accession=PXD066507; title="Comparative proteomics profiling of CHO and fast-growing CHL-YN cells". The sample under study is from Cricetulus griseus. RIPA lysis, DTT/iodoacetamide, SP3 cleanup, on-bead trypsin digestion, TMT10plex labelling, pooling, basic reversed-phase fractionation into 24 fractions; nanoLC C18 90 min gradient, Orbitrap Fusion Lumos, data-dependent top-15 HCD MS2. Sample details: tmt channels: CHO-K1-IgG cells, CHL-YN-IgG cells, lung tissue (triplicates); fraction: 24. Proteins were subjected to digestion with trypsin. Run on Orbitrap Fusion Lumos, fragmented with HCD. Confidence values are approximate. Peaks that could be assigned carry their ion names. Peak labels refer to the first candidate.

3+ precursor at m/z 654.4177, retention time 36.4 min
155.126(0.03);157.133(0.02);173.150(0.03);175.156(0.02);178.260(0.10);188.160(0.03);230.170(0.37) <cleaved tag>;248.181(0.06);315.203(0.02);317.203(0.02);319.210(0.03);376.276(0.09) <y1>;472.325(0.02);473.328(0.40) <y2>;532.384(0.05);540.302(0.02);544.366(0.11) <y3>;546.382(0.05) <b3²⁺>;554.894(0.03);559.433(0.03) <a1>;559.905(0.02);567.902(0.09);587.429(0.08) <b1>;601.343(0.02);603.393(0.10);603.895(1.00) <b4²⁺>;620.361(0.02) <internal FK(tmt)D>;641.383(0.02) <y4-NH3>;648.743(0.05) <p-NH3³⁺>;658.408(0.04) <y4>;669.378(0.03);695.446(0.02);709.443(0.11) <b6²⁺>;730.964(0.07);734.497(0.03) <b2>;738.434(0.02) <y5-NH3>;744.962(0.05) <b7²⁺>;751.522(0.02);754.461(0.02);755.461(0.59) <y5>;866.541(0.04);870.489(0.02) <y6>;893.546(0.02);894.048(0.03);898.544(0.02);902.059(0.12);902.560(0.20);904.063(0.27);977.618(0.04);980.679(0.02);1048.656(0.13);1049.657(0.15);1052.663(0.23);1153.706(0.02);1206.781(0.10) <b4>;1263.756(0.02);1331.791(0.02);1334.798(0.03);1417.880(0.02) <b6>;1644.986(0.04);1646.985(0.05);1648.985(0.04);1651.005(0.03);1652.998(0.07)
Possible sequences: {"(tmt)-K(tmt)FK(tmt)DPNAPK(tmt)": "99%"}
Modifications: a TMT 6/10/11-plex tag on the N-terminus, a TMT 6/10/11-plex tag on K1, a TMT 6/10/11-plex tag on K3 and a TMT 6/10/11-plex tag on K9
Chemical formula: C80[13C]16H157N17[15N]4O21
Calculated mass: 1960.2281 Da
Precursor error: +1.6 ppm
Intensity explained: 56%
Bond coverage: 8 of 8
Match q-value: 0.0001
Measured neutral mass: 1960.231 Da
Order not shown by the fragments: none